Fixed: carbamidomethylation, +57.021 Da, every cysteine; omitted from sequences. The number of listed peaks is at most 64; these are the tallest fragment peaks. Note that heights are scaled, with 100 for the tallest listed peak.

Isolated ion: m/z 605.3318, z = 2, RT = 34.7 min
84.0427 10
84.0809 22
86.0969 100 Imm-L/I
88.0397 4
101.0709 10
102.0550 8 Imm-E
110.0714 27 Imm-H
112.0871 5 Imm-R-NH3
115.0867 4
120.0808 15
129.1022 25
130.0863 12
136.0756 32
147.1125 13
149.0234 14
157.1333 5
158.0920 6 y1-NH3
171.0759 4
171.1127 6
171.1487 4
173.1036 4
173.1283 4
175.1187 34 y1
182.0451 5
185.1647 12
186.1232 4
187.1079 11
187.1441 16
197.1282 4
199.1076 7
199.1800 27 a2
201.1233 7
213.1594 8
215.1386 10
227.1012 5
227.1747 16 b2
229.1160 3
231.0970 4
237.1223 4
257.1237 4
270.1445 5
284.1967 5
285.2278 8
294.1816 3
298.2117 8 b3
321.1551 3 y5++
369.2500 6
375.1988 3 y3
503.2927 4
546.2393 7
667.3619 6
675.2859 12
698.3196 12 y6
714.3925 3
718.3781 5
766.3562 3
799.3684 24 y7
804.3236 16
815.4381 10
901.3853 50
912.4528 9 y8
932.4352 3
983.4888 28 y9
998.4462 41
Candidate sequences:
1) IIALTGHEAER (99%)
Monoisotopic mass: 1208.6513 Da
Mass error: -1.9 ppm
Matched intensity: 39%
Backbone bonds with an ion: 7 of 10
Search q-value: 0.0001
Source protein: Alanine--tRNA ligase (G4VNT2)
Position in protein: 754-764
Species: Schistosoma mansoni
Neutral mass: 1208.649 Da
Residues whose order the peaks leave open: H7-E8, A9-E10

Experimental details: Source organism: Schistosoma mansoni. The proteins were cleaved with trypsin.